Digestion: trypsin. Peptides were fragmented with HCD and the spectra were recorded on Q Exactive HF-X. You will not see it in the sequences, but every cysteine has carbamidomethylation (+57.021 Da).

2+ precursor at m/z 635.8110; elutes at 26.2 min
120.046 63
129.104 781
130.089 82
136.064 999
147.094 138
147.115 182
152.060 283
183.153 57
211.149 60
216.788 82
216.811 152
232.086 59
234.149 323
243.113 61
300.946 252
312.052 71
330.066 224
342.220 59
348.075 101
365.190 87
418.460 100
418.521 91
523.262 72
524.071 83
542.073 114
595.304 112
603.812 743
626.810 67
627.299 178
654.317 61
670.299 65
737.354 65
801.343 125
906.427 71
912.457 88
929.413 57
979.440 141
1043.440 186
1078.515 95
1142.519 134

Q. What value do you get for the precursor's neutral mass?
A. 1269.607 Da; that is (m/z − 1.00728) times 2.

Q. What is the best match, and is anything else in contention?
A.
* KVNQMM[Oxidation]SAMSK | 95%
* KVNQM[Oxidation]MSAMSK | 5%
The doubt is over which residue is modified.

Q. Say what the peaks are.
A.
m/z 147.12: y1
m/z 234.15: y2
m/z 365.19: y3
m/z 523.26: y5
m/z 670.30: y6
m/z 801.34: y7
m/z 1043.44: y9
m/z 1142.52: y10
m/z 342.22: b3
m/z 906.43: b8
m/z 129.10: y1-H2O
m/z 130.09: y1-NH3
m/z 1078.52: y10-CH4SO
m/z 211.15: b2-NH3
m/z 603.81: p-CH4SO++
m/z 626.81: p-H2O++
m/z 627.30: p-NH3++

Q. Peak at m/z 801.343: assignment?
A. The ion observed at m/z 801.343 is y7. It represents the last 7 residues (MMSAMSK), charge 1+.

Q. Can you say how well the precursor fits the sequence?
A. Against the calculated m/z of 635.8013, the error is +15.3 ppm.

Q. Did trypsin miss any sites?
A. Yes: after K1 (1 in all).